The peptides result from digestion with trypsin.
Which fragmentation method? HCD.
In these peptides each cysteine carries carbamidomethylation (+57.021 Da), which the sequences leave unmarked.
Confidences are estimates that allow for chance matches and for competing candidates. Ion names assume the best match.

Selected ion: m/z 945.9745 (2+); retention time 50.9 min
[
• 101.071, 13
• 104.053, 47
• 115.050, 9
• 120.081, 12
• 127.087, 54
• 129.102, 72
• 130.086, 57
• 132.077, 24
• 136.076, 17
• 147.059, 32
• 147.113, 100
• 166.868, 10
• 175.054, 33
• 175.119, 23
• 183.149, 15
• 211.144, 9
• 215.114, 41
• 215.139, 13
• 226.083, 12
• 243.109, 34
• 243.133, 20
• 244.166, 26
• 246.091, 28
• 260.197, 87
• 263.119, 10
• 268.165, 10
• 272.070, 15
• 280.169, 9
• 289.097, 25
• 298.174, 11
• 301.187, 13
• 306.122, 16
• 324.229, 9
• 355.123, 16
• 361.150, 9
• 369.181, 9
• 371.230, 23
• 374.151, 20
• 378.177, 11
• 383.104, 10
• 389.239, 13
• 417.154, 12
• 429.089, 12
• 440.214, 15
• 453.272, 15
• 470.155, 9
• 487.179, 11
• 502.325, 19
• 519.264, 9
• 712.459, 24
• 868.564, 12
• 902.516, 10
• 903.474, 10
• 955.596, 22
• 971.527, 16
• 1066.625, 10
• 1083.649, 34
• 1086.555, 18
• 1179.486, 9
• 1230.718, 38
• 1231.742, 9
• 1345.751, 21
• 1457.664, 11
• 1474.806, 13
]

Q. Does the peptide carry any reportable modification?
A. Yes, list carbamylation on the N-terminus.

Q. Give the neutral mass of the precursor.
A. In daltons, 1889.934, from (m/z − 1.00728) × 2.

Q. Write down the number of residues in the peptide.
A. Length: 15 residues.

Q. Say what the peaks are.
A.
147.113  y1 +K
260.197  y2 +L
389.239  y3 +E
502.325  y4 +L
712.459  y6 +PI
868.564  y7 +R
955.596  y8 +S
1083.649  y9 +Q
1230.718  y10 +F
1345.751  y11 +D
1474.806  y12 +E
175.054  b1 +(carb)-M
289.097  b2 +N
417.154  b3 +Q
1179.486  b9
129.102  y1-H2O
130.086  y1-NH3
371.230  y3-H2O
1066.625  y9-NH3
272.070  b2-NH3
147.059  a1
183.149  internal-PI-CO
211.144  internal-PI
215.114  internal-NQ-CO
215.139  internal-LE-CO
243.109  internal-NQ
243.133  internal-LE
324.229  internal-PIL
453.272  internal-PILE
487.179  internal-NQED
519.264  internal-FQSR
101.071  imm. Q
104.053  imm. M
120.081  imm. F

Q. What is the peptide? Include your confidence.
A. (carb)-MNQEDFQSRPILELK (very strong)

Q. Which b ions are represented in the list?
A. b1, b2, b3 and b9.

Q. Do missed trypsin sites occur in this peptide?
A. Zero missed sites.

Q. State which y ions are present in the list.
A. y1, y2, y3, y4, y6, y7, y8, y9, y10, y11 and y12.

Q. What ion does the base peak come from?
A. Peak at m/z 147.113, assigned y1: the last residue (K), charge 1+.